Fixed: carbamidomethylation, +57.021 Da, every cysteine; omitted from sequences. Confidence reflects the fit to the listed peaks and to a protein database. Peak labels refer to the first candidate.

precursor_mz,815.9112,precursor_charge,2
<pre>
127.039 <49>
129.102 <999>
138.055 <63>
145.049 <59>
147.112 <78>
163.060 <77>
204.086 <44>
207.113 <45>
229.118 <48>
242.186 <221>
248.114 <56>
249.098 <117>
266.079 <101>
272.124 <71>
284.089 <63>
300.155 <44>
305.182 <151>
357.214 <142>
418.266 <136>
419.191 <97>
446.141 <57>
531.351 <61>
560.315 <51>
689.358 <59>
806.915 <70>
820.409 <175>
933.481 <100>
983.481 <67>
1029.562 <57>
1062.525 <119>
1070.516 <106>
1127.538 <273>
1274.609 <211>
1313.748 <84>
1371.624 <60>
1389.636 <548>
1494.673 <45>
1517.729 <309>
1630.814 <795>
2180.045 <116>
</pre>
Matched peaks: y1 +K = 147.112, y3 +GT = 305.182, y4 +L = 418.266, y5 +I = 531.351, y8 +YCE = 983.481, y9 +S = 1070.516, y10 +G = 1127.538, y11 +F = 1274.609, y12 +D = 1389.636, y13 +K = 1517.729, b2 +LK = 242.186, b3 +D = 357.214, y1-H2O = 129.102, y12-H2O = 1371.624, prec = 1630.814
Plausible peptides: {"LKDFGSYCEILGTK": "99%"}
Calculated mass: 1629.8072 Da; Share of listed intensity explained: 69%; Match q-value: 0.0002; Protein: Opine dehydrogenase domain-containing protein (NEMVEDRAFT_v1g179381, A7RLH1); Location: 153-166; Residues the ladder does not order: Y7-E9, G12-T13

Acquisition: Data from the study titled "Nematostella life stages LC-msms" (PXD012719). Sample: Nematostella vectensis. The sample was digested using trypsin. Which instrument? Q Exactive. These are deconvoluted peaks, so an ion of higher charge, the precursor included, can appear at its 1+ m/z.